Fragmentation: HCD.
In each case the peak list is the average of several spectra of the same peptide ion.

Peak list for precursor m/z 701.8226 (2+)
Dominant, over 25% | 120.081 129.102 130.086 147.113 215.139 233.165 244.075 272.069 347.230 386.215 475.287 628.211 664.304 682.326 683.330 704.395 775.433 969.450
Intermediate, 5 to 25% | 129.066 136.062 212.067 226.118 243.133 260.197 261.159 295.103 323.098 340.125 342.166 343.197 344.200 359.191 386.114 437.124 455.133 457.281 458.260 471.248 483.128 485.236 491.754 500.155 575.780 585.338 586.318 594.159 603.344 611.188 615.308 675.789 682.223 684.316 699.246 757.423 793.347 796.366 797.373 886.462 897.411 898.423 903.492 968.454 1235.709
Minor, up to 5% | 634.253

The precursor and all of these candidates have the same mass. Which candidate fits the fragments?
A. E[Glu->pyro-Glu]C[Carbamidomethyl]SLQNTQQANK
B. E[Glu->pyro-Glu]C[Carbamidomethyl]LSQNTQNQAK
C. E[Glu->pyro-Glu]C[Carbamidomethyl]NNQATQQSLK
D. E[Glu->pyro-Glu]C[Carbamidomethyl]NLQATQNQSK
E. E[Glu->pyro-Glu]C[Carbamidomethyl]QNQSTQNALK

Answer: C
The counts of b and y ions that match are 3 for A, 2 for B, 13 for C, 3 for D and 3 for E.

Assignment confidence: confident, 99%
Peak labels: 147.113 y(1); 260.197 y(2); 347.230 y(3); 475.287 y(4); 603.344 y(5); 704.395 y(6); 775.433 y(7); 903.492 y(8); 272.069 b(2); 386.114 b(3); 500.155 b(4); 628.211 b(5); 699.246 b(6); 129.102 y(1)-18; 130.086 y(1)-17; 457.281 y(4)-18; 458.260 y(4)-17; 585.338 y(5)-18; 586.318 y(5)-17; 757.423 y(7)-18; 886.462 y(8)-17; 483.128 b(4)-17; 611.188 b(5)-17; 682.223 b(6)-17; 244.075 a(2)